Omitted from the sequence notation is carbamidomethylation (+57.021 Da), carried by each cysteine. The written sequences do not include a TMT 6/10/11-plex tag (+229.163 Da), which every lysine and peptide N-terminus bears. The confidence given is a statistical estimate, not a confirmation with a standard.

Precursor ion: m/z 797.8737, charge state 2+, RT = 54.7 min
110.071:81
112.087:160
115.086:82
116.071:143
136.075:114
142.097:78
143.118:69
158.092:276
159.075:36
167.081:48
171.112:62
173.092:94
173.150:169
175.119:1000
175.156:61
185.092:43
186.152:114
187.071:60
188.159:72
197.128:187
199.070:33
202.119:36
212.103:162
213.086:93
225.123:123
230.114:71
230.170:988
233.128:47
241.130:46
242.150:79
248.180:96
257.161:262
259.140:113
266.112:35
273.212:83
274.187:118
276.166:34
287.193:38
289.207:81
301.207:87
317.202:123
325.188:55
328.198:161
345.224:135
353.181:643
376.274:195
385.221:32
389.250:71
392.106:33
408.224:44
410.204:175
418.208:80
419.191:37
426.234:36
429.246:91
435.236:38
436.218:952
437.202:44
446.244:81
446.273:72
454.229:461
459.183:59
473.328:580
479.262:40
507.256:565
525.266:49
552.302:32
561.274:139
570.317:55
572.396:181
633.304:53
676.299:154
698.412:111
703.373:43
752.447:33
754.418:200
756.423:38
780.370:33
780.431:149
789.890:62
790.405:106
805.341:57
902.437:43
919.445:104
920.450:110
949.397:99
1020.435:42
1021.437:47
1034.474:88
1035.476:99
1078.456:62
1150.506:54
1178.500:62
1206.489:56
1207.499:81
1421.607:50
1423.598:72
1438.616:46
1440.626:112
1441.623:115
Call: SEDDESGAGELTR
Confidence: firm
PTMs: only the fixed ones; Elemental formula: C60[13C]4H104N17[15N]O29; Calculated mass: 1593.7321 Da; Mass error: +0.5 ppm; Protein: DNA replication licensing factor MCM7 (MCM7, P33993); Position in protein: 309-321; Precursor neutral mass: 1593.733 Da; Stretches of unproven order: G9-E10
Assigned peaks: imm R-17 at 112.087, y(1)-17 at 158.092, y(1) at 175.119, cleaved tag at 230.170, y(2)-17 at 259.140, y(2) at 276.166, a(1) at 289.207, b(1) at 317.202, y(3) at 389.250, b(2) at 446.244, b(3) at 561.274, b(4) at 676.299, y(7) at 703.373, y(8) at 790.405, b(5) at 805.341, y(9) at 919.445, y(9) M+1 at 920.450, b(7) at 949.397, b(8) at 1020.435, b(8) M+1 at 1021.437, y(10) at 1034.474, y(10) M+1 at 1035.476, a(10) at 1178.500, b(10) at 1206.489, b(10) M+1 at 1207.499

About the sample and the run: Sample organism: Homo sapiens. The sample: strain: HuCCT1; material: biliary tract cancer cells; extract: whole proteome. The proteins had been digested by trypsin. Mass spectrometer: Q Exactive.